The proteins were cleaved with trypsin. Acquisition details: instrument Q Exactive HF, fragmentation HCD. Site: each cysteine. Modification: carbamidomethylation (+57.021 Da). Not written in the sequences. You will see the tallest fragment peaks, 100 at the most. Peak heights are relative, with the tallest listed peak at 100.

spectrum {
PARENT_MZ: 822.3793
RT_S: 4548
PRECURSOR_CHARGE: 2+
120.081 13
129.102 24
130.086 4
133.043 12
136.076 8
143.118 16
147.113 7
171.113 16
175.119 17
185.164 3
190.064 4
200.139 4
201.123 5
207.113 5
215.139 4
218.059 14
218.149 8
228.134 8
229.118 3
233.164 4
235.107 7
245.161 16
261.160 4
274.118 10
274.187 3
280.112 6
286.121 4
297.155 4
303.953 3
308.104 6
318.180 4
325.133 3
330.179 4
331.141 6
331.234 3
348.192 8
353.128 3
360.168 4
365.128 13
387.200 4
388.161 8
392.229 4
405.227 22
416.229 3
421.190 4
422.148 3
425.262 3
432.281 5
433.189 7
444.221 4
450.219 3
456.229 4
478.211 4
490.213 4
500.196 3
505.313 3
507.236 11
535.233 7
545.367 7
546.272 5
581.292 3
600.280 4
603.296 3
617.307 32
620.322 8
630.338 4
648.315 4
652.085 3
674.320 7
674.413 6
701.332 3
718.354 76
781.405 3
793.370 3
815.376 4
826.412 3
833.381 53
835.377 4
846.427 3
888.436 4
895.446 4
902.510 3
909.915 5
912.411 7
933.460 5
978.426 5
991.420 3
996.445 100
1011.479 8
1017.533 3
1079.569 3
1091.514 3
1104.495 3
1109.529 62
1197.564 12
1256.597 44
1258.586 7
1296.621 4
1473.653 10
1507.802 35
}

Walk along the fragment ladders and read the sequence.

The precursor ion at m/z 822.3793 carries charge 2+, so its neutral mass is 1642.744 Da.

y series from the C-terminal end, starting value H2O + H+ (19.018):
y1 175.119: +156.101 = R
y2 274.187: +99.068 = V
y3 405.227: +131.040 = M
y5 617.307: +212.080 = perhaps D + P (order unknown)
y6 718.354: +101.047 = T
y7 833.381: +115.027 = D
y8 996.445: +163.064 = Y
y9 1109.529: +113.084 = L/I
y10 1256.597: +147.068 = F
y12 1473.653: +217.056 = perhaps C(+57.02) + G (order unknown)
Subtracting the last y ion from MH+: 170.10 = perhaps A + V, or G + L/I (order unknown)

Take a proton (1.007) as the start and read the b series from the N-terminus:
b2 171.113: +170.106 = perhaps A + V, or G + L/I (order unknown)
b3 228.134: +57.021 = G
b4 388.161: +160.027 = C(+57.02)
b5 535.233: +147.072 = F
b6 648.315: +113.082 = L/I

The steps fix <170.106>GCFLYDT<212.080>MVR, where a mass stands for residues that they leave open. L is written for L/I.

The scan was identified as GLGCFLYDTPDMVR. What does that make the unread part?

170.106 = GL (calculated 170.106)
212.080 = PD (calculated 212.080)
Peptide mass: 1642.748 Da (calculated).

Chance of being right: 99%
Matched peaks:
120.081	immonium F
133.043	immonium C(cam)
136.076	immonium Y
143.118	a2
171.113	b2
175.119	y1
190.064	internal-GC-28
200.139	a3
218.059	internal-GC
228.134	b3
233.164	internal-FL-28
261.160	internal-FL
274.187	y2
280.112	internal-CF-28
308.104	internal-CF
331.141	internal-LGC
360.168	a4
365.128	internal-GCF
388.161	b4
405.227	y3
421.190	internal-CFL
478.211	internal-LGCF
490.213	y8-17^2
507.236	a5
535.233	b5
600.280	y5-17
617.307	y5
620.322	a6
648.315	b6
701.332	y6-17
718.354	y6
793.370	b7-18
815.376	y7-18
833.381	y7
978.426	y8-18
996.445	y8
1091.514	y9-18
1109.529	y9
1256.597	y10
1473.653	y12